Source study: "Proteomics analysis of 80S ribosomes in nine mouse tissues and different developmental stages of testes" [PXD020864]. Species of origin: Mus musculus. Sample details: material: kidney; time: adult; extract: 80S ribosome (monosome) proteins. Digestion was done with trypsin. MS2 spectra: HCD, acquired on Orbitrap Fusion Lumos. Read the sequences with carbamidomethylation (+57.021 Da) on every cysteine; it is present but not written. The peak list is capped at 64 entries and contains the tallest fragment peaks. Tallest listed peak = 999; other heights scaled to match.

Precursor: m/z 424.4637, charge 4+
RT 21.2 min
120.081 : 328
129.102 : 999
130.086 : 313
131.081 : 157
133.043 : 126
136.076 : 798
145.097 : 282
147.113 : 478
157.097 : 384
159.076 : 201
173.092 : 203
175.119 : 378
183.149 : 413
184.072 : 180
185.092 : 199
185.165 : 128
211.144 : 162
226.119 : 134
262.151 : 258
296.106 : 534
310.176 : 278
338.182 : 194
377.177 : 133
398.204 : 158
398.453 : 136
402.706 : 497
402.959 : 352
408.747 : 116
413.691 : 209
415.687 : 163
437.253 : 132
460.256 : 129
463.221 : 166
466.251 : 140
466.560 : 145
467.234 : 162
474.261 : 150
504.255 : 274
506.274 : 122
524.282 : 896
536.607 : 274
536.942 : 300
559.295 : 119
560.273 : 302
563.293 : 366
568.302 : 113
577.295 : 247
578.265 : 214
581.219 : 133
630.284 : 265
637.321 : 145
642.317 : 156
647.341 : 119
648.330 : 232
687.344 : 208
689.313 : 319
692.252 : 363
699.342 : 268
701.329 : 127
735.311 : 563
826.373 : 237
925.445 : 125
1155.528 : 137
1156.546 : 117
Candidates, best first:
* SPLNKTEVHESYYK, probability 99%
PTMs: none | Theoretical neutral mass: 1693.8312 Da | Bonds covered: 11 of 13 | Observed mass: 1693.826 Da | Residues whose order the peaks leave open: T6-E7, S11-Y12
Ion assignments:
y1-H2O	129.102
y1-NH3	130.086
imm(Y)	136.076
y1	147.113
a2	157.097
b2	185.092
b5-NH3 2+	262.151
y2	310.176
y13 4+	402.706
y13 4+ M+1	402.959
y6 2+	413.691
y7 2+	463.221
y11 3+	466.560
y12 3+	504.255
y13 3+	536.607
y13 3+ M+1	536.942
y4	560.273
y9 2+	578.265
y10 2+	642.317
y5	689.313
y11 2+	699.342
y6	826.373
y7	925.445
y9	1155.528